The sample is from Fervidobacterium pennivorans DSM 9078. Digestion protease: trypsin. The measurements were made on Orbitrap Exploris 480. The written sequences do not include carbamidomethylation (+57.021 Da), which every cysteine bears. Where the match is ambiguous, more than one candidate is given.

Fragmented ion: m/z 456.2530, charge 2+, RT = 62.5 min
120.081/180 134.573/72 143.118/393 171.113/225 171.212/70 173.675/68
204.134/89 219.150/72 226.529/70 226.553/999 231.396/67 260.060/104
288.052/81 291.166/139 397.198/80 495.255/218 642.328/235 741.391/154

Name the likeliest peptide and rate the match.
GIVFGFSGK (very high)

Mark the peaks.
120.081: immonium F
143.118: a2
171.113: b2
204.134: y2
291.166: y3
495.255: y5
642.328: y6
741.391: y7

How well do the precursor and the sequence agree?
Error in ppm: +0.2 (calculated m/z 456.2529).

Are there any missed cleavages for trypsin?
None present.

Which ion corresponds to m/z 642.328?
The peak at m/z 642.328 is the ion y6, which here means the last 6 residues (FGFSGK), charge 1+.

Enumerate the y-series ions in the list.
y2, y3, y5, y6 and y7.